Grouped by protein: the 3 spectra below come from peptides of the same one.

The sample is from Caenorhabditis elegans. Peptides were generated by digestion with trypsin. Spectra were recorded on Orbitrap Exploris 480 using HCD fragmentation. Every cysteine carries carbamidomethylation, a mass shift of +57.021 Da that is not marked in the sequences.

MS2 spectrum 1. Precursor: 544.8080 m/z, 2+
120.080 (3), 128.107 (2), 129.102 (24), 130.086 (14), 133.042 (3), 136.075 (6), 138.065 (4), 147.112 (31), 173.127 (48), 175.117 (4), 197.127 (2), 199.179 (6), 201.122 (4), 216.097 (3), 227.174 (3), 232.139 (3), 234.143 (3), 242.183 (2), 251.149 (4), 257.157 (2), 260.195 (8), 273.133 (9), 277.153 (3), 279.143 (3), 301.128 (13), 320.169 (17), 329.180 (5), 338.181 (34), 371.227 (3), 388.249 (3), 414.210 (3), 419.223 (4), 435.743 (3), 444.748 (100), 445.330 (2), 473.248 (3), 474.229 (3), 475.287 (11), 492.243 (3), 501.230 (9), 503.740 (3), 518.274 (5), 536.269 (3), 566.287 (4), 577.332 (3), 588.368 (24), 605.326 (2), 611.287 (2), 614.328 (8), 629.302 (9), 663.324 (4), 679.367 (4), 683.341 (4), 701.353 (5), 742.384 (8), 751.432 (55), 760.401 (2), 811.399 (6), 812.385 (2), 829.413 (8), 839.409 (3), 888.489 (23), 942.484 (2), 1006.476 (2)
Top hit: SIHYLSQIK
Reliability: very strong, 99%
Explained peaks: 129.102 [y1-H2O+], 130.086 [y1-NH3+], 136.075 [imm(Y)], 147.112 [y1+], 173.127 [a2+], 201.122 [b2+], 216.097 [internal SQ], 242.183 [y2-H2O+], 251.149 [internal IH], 260.195 [y2+], 273.133 [internal HY-CO], 277.153 [internal YL], 301.128 [internal HY], 320.169 [b3-H2O+], 329.180 [internal LSQ], 338.181 [b3+], 371.227 [y3-NH3+], 388.249 [y3+], 414.210 [internal IHY], 435.743 [y7-H2O++], 444.748 [y7++], 475.287 [y4+], 492.243 [internal YLSQ], 588.368 [y5+], 614.328 [b5+], 683.341 [b6-H2O+], 701.353 [b6+], 751.432 [y6+], 811.399 [b7-H2O+], 812.385 [b7-NH3+], 829.413 [b7+], 888.489 [y7+]

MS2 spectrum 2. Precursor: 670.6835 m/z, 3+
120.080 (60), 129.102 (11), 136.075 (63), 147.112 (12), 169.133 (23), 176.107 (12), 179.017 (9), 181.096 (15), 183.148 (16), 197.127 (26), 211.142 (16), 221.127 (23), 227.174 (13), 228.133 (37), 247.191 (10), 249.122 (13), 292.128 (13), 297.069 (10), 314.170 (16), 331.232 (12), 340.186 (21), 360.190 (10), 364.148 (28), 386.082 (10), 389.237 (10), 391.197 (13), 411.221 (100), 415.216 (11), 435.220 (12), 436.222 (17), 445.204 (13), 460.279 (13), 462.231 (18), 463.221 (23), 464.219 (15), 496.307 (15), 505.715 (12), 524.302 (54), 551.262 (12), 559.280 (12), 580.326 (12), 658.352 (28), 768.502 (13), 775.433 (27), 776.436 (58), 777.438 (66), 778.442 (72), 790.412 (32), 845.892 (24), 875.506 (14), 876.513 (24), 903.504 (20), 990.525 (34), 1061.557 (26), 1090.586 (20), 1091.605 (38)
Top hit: LNYAPVYQASLCQLIEK
Reliability: very strong, 99%
Explained peaks: 129.102 [y1-H2O+], 136.075 [imm(Y)], 147.112 [y1+], 228.133 [b2+], 360.190 [internal PVY], 389.237 [y3+], 391.197 [b3+], 445.204 [b4-NH3+], 462.231 [b4+], 559.280 [b5+], 658.352 [b6+], 790.412 [y6+], 903.504 [y7+], 990.525 [y8+], 1061.557 [y9+]

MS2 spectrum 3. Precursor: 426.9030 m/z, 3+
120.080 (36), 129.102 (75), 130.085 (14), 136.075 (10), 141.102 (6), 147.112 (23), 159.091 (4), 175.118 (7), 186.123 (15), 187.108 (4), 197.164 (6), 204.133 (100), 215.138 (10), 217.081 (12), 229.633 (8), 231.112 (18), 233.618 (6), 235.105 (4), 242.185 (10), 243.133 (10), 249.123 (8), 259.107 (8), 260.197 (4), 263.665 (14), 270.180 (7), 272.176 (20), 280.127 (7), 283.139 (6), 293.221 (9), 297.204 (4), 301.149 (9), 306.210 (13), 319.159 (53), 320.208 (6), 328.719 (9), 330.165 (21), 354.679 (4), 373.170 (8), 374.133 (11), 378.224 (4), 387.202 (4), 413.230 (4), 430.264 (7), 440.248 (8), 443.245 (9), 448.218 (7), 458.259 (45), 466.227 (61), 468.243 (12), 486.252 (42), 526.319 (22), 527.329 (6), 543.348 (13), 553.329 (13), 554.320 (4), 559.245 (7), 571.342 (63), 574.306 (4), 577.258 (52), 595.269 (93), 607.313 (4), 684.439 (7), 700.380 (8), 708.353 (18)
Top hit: IKTDLLEFDGK
Reliability: very strong, 99%
Explained peaks: 120.080 [imm(F)], 129.102 [y1-H2O+], 130.085 [y1-NH3+], 147.112 [y1+], 186.123 [y2-H2O+], 187.108 [y2-NH3+], 204.133 [y2+], 215.138 [internal LE-CO], 217.081 [internal TD], 229.633 [b4++], 233.618 [y4++], 242.185 [b2+], 243.133 [internal LE], 301.149 [y3-H2O+], 319.159 [y3+], 330.165 [internal TDL], 354.679 [y6++], 430.264 [a4+], 440.248 [b4-H2O+], 443.245 [internal TDLL], 448.218 [y4-H2O+], 458.259 [b4+], 466.227 [y4+], 543.348 [a5+], 553.329 [b5-H2O+], 554.320 [b5-NH3+], 571.342 [b5+], 574.306 [y10-H2O++], 577.258 [y5-H2O+], 595.269 [y5+], 708.353 [y6+]

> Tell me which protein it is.
PolyA-specific ribonuclease subunit panl-2 (panl-2, P53015).

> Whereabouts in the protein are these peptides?
SIHYLSQIK (399-407), LNYAPVYQASLCQLIEK (624-640), IKTDLLEFDGK (918-928).

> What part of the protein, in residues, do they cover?
They account for 37 of the protein's 1131 residues (3%).